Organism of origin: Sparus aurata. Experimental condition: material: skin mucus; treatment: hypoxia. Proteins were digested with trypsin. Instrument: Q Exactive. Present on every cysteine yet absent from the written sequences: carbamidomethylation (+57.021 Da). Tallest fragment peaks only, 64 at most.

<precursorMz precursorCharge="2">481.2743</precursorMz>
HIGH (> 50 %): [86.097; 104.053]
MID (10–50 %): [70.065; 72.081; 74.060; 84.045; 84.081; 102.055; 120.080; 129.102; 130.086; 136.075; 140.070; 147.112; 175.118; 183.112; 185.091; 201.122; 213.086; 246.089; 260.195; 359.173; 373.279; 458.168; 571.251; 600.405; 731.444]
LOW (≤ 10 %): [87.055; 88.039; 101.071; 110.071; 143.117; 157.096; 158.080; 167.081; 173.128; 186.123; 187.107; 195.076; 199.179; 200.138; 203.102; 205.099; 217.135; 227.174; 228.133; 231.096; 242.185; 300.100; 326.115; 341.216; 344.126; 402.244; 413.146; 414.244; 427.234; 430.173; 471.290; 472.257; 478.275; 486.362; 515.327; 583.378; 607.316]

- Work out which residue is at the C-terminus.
  Lysine, i.e. K.

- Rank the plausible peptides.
  ETMNLILK [confident, 99%]

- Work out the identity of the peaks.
  86.097  imm(L/I)
104.053  imm(M)
147.112  y(1)
260.195  y(2)
129.102  y(1)-H2O
130.086  y(1)-NH3
102.055  a(1)
84.045  imm(E-H2O)
84.081  imm(K-NH3)
600.405  y(5)
246.089  internal-MN
373.279  y(3)
571.251  b(5)-H2O
731.444  y(6)
458.168  b(4)-H2O
213.086  b(2)-H2O
74.060  imm(T)
359.173  internal-MNL
228.133  internal-NL
486.362  y(4)
203.102  a(2)
341.216  internal-NLI
199.179  internal-LI-CO
227.174  internal-LI
87.055  imm(N)
200.138  internal-NL-CO
231.096  b(2)
344.126  b(3)-H2O
583.378  y(5)-NH3
472.257  internal-MNLI
242.185  y(2)-H2O